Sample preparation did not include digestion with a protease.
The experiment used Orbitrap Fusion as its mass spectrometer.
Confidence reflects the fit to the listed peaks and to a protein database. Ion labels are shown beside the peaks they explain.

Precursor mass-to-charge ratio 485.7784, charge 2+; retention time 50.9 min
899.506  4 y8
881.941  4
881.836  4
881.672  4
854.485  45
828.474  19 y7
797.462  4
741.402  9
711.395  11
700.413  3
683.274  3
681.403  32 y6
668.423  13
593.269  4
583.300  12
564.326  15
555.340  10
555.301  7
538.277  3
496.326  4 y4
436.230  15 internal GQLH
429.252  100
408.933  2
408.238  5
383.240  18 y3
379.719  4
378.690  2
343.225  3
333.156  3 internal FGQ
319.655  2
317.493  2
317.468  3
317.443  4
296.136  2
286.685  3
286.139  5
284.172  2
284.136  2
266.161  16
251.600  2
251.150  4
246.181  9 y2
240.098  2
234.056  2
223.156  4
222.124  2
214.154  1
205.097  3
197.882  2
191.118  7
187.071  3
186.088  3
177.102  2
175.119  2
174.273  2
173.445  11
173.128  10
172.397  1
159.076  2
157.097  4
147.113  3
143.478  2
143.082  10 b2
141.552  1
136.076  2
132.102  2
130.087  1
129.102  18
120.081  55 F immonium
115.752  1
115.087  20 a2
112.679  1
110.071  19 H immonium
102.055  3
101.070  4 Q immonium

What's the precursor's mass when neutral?
Evaluating 2 × (m/z − 1.00728) gives 969.542 Da.

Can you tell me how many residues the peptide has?
A total of 9 residues.

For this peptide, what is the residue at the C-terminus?
Valine, written V.

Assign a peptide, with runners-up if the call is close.
AAFGQLHKV
How sure: near certain, 99%

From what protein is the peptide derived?
Interleukin enhancer-binding factor 3 (ILF3, Q12906), residues 325 to 333.

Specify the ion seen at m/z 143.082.
The ion b2 gives the peak at m/z 143.082; it corresponds to the first 2 residues (AA), charge 1+.

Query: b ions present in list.
b2.